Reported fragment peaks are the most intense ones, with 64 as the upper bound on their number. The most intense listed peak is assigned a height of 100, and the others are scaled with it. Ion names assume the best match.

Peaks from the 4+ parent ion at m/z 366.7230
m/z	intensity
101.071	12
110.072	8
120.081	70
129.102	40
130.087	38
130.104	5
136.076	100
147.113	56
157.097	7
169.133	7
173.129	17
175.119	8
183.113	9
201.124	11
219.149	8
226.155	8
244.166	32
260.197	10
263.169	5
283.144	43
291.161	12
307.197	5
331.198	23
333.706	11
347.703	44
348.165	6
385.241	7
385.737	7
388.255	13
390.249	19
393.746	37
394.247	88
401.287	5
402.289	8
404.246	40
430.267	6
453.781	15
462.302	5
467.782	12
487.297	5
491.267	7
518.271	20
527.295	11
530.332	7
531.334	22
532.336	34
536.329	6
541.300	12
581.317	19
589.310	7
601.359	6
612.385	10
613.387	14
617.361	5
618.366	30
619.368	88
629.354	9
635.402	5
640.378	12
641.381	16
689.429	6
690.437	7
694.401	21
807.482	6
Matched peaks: 147.11 y1 +K, 244.17 y2 +P, 331.20 y3 +S, 430.27 y4 +V, 581.32 b5, 291.16 b5++, 694.40 b6 +L, 347.70 b6++, 807.48 b7 +I, 404.25 b7++, 453.78 b8++ +V, 129.10 y1-H2O, 130.09 y1-NH3, 226.16 y2-H2O, 157.10 y3-H2O++, 541.30 y5-NH3, 101.07 imm(Q), 110.07 imm(H), 130.10 y1-H2O iso1
Suggested sequence: TSRVHLIVQVSPK
Match probability: 0.99
Runners-up: none
Modified residues: none; Calculated monoisotopic mass: 1462.8620 Da; Explained intensity: 33%; Cleavages seen: 8 of 12; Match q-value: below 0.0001; Protein match: Neurotrimin (Ntm, Q99PJ0); Neutral mass: 1462.863 Da

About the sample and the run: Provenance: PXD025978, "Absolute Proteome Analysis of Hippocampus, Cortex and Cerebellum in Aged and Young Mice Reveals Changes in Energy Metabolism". Species: Mus musculus. Sample conditions: strain: C57BL/10J; extract: SDS lysate, MED FASP LysC and trypsin digest. Digested with trypsin. The fragmentation method was HCD, and the measurements were made on Q Exactive HF.